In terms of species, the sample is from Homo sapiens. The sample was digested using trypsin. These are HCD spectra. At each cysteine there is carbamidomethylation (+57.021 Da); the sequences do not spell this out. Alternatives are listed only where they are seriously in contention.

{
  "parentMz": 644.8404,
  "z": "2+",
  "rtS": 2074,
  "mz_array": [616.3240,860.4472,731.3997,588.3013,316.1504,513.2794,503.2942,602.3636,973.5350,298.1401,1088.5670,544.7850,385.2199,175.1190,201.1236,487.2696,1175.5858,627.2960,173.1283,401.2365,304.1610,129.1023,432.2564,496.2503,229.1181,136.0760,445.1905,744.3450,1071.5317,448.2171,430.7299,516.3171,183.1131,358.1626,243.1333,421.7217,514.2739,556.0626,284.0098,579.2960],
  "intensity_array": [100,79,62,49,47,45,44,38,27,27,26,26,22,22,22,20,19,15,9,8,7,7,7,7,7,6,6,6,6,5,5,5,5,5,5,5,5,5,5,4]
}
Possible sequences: {"LSDLEEVAKER": "99%"}
Mods: none
Molecular formula: C54H93N15O21
Share of listed intensity explained: 71%
Species: Homo sapiens
Residues whose order the peaks leave open: none
Assignments: 175.1190 = y1, 304.1610 = y2, 432.2564 = y3, 503.2942 = y4, 602.3636 = y5, 731.3997 = y6, 860.4472 = y7, 430.7299 = y7^2+, 973.5350 = y8, 487.2696 = y8^2+, 1088.5670 = y9, 544.7850 = y9^2+, 1175.5858 = y10, 588.3013 = y10^2+, 201.1236 = b2, 316.1504 = b3, 421.7217 = y7-H2O^2+, 1071.5317 = y9-NH3, 579.2960 = y10-H2O^2+, 183.1131 = b2-H2O, 298.1401 = b3-H2O, 173.1283 = a2, 229.1181 = internal-DL, 243.1333 = internal-LE, 358.1626 = internal-DLE, 445.1905 = internal-SDLE